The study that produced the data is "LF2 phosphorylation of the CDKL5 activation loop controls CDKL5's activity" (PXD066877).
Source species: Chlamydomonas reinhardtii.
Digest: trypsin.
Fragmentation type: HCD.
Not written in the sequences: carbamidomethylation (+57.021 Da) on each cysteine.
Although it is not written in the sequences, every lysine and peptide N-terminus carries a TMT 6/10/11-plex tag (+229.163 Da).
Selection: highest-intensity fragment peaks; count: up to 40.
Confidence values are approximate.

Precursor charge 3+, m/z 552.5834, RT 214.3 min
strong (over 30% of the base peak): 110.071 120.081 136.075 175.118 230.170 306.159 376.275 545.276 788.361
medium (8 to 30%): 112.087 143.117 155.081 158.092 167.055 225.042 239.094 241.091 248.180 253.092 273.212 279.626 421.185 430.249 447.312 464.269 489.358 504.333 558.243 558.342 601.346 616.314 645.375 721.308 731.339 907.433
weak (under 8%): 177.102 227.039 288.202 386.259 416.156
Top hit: AEDADGFYHDMR, high, 99%
Mods: only the fixed ones | Chemical formula: C68[13C]4H103N18[15N]O24S | Monoisotopic mass: 1654.7249 Da | Precursor mass error: +2.1 ppm | Backbone bonds with an ion: 10 of 11 | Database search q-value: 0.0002 | Taxon: Chlamydomonas reinhardtii | Observed mass: 1654.728 Da
Peaks accounted for: 110.071 (imm(H)) | 112.087 (imm(R-17)) | 120.081 (imm(F)) | 136.075 (imm(Y)) | 158.092 (y(1)-17) | 175.118 (y(1)) | 230.170 (cleaved tag) | 253.092 (int(HD)) | 273.212 (a(1)) | 279.626 (y(4)^2) | 306.159 (y(2)) | 416.156 (int(YHD)) | 421.185 (y(3)) | 430.249 (b(2)) | 545.276 (b(3)) | 558.243 (y(4)) | 616.314 (b(4)) | 721.308 (y(5)) | 731.339 (b(5)) | 788.361 (b(6))